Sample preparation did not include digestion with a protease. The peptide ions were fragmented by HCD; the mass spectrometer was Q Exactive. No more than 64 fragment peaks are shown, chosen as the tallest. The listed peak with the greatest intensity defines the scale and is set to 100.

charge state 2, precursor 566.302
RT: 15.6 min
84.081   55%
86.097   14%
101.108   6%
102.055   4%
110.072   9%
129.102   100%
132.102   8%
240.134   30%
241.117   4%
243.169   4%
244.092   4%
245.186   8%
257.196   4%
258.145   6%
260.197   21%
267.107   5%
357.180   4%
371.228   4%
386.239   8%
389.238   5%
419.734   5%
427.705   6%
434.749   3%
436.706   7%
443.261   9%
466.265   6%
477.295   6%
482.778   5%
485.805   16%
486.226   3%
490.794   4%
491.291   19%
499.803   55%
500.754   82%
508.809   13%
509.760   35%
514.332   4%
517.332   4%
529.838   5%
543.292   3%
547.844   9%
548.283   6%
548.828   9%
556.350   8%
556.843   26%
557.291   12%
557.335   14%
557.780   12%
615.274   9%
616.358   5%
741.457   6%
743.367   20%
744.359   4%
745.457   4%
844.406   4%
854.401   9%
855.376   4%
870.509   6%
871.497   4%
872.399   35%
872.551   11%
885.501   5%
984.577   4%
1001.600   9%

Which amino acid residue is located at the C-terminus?
Leucine or isoleucine [L/I].

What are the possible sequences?
1. AEREEKEKL: 0.99

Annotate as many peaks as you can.
84.081 [Imm-K-NH3], 86.097 [Imm-L/I], 101.108 [Imm-K], 102.055 [Imm-E], 132.102 [y1], 243.169 [y2-NH3], 260.197 [y2], 371.228 [y3-H2O], 386.239 [internal KEK], 389.238 [y3], 427.705 [b7-H2O++], 436.706 [b7++], 466.265 [y7++], 486.226 [b4], 500.754 [b8++], 517.332 [y4], 557.291 [precursor-H2O++], 557.780 [precursor-NH3++], 615.274 [b5], 743.367 [b6], 854.401 [b7-H2O], 855.376 [b7-NH3], 872.399 [b7]

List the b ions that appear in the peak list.
b4, b5, b6, b7 and b8.